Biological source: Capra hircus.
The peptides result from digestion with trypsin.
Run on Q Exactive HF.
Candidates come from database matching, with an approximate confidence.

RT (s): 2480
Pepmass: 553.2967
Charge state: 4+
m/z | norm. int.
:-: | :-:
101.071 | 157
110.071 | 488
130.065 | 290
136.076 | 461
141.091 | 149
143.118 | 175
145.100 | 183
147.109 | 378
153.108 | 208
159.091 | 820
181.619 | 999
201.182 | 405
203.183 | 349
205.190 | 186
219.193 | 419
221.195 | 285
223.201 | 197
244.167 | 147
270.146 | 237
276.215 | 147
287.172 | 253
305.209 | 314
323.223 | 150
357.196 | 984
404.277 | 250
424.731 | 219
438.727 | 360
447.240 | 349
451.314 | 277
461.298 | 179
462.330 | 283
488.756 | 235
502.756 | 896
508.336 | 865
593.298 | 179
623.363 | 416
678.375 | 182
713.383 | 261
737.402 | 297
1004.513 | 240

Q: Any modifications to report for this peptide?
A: Yes, the peptide has an iTRAQ 8-plex tag on the N-terminus, carbamidomethylation on D12 and an iTRAQ 8-plex tag on K13.

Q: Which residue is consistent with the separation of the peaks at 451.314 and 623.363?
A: The match is aspartate (D) with carbamidomethylation: gap 172.049, residue mass 172.048.

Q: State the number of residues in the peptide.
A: The peptide has 13 residues.

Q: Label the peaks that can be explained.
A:
- y1+, 451.314
- y2+, 623.363
- y3+, 737.402
- b1+, 404.277
- b2+, 461.298
- b4+, 713.383
- b4++, 357.196
- b5++, 438.727
- b6+, 1004.513
- b6++, 502.756
- imm(Q), 101.071
- imm(H), 110.071
- imm(Y), 136.076
- imm(W), 159.091
- intact tag, 305.209

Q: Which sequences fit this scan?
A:
* [iTRAQ8plex]-VGHDYQWIGLND[Carbamidomethyl]K[iTRAQ8plex], 0.90